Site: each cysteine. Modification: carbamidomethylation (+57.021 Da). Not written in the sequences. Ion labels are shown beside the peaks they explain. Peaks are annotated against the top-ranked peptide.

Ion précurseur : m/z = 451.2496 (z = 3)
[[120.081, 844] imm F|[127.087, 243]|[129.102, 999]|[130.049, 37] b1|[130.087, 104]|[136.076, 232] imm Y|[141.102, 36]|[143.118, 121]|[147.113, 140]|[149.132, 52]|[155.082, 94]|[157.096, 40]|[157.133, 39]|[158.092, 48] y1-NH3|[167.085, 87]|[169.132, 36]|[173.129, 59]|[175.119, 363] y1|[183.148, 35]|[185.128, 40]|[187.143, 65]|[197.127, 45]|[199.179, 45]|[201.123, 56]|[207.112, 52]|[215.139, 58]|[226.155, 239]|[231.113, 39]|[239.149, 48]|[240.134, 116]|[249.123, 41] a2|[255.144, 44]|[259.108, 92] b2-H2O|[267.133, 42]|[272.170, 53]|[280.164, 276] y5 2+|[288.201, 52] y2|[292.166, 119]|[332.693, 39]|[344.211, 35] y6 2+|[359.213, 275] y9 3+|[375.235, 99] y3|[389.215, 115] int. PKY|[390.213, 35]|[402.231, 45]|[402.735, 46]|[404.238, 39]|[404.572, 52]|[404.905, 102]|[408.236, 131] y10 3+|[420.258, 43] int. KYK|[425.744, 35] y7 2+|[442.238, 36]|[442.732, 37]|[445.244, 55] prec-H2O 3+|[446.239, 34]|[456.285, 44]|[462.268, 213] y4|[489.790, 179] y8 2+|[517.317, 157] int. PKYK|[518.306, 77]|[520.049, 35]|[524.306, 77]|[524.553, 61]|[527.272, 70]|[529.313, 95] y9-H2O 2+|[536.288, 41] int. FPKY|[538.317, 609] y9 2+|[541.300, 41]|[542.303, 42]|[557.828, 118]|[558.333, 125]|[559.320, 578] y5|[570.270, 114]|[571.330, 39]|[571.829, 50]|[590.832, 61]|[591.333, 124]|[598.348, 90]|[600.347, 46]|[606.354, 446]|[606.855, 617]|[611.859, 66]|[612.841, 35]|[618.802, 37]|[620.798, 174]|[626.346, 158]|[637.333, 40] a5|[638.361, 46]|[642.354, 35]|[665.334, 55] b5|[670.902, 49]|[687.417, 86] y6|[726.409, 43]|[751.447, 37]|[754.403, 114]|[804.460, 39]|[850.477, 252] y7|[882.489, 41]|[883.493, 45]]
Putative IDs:
  (ac)-SFPKYKPSSLR - near certain
Mass error: -1.9 ppm
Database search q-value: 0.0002
From protein: NADH dehydrogenase [ubiquinone] 1 beta subcomplex subunit 4 (NDUFB4, O95168)
Protein's organism: Homo sapiens
Measured neutral mass: 1350.727 Da
Order not shown by the fragments: none

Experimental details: Organism of origin: Homo sapiens. The peptides result from digestion with trypsin. Acquisition details: instrument Orbitrap Fusion Lumos, fragmentation HCD.